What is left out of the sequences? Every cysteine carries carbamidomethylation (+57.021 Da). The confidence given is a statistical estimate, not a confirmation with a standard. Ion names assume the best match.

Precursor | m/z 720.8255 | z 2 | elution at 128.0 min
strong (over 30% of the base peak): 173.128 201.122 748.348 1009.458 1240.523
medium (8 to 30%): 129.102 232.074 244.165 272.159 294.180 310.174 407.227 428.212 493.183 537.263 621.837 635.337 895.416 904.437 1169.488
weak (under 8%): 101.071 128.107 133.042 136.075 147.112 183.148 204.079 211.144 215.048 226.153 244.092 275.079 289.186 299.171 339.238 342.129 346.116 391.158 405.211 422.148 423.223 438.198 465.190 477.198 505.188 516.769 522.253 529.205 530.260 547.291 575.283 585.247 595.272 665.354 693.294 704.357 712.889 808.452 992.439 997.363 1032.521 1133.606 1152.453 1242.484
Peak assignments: 147.112 [y1 +K], 244.165 [y2 +P], 407.227 [y3 +Y], 522.253 [y4 +D], 748.348 [y6 +PE], 895.416 [y7 +F], 1009.458 [y8 +N], 1169.488 [y9 +C], 585.247 [y9(2+)], 1240.523 [y10 +A], 201.122 [b2 +TV], 272.159 [b3 +A], 693.294 [b6 +CNF], 129.102 [y1-H2O], 226.153 [y2-H2O], 992.439 [y8-NH3], 1152.453 [y9-NH3], 529.205 [b5-NH3], 173.128 [a2], 204.079 [internal-AC-CO], 232.074 [internal-AC], 275.079 [internal-CN], 342.129 [internal-PED], 346.116 [internal-ACN], 422.148 [internal-CNF], 493.183 [internal-ACNF], 505.188 [internal-PEDY], 133.042 [imm. C(cam)], 136.075 [imm. Y]
Peptide candidates:
- TVACNFPEDYPK [0.99]
Modified residues: only the fixed ones | Chemical formula: C64H93N15O21S | Monoisotopic mass: 1439.6391 Da | Explained intensity: 68% | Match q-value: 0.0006 | Residues whose order the peaks leave open: T1-V2, P7-E8

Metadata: Proteins were subjected to digestion with trypsin. Fragmentation: HCD; instrument: Q Exactive.